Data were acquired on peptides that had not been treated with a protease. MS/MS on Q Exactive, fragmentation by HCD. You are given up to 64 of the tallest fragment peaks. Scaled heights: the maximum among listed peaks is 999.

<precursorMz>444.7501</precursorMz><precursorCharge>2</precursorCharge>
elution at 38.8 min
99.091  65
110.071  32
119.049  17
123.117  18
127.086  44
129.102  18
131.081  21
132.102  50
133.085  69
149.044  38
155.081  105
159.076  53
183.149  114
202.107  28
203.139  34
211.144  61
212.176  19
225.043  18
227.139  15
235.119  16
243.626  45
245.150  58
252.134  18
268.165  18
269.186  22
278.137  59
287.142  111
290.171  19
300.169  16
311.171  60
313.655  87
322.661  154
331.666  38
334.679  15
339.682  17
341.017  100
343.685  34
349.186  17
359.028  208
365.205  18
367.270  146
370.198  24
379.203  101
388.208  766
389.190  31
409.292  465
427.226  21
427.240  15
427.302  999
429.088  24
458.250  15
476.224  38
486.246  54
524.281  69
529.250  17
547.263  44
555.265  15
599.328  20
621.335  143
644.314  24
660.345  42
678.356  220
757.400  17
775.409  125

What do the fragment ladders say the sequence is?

Precursor: m/z 444.7501; charge: 2+; neutral mass: 887.486 Da.

Here is the y series, read from the C-terminus and starting from water plus a proton (19.018):
y1 132.102: +113.084 = L/I
y2 203.139: +71.037 = A
y3 290.171: +87.032 = S
y4 427.226: +137.055 = H
y5 524.281: +97.055 = P
y6 621.335: +97.054 = P
y7 678.356: +57.021 = G
y8 775.409: +97.053 = P
Last y ion to MH+: 113.08 = L/I

Take a proton (1.007) as the start and read the b series from the N-terminus:
b2 211.144: +210.137 = a gap that fits L/I + P (order open)
b3 268.165: +57.021 = G
b? 599.328: +331.163 = residues not identified by this step
b? 757.400: +158.072 = a gap that fits A + S, or G + T (order open)
From the final b ion to the full peptide (MH+, water subtracted): 113.08 = L/I

Spectrum assigned to LPGPPHSAL (calc. 887.487 Da). Telling L from I takes more than these masses.

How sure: 0.99
Annotated peaks:
132.10,y1
203.14,y2
290.17,y3
427.23,y4
524.28,y5
621.34,y6
311.17,y6(2+)
678.36,y7
339.68,y7(2+)
775.41,y8
388.21,y8(2+)
211.14,b2
268.17,b3
599.33,b6
300.17,b6(2+)
343.69,b7(2+)
757.40,b8
379.20,b8(2+)
660.35,y7-H2O
334.68,b7-H2O(2+)
370.20,b8-H2O(2+)
183.15,a2
252.13,int. PGP
349.19,int. PGPP
389.19,int. GPPH
486.25,int. PGPPH
110.07,Imm-H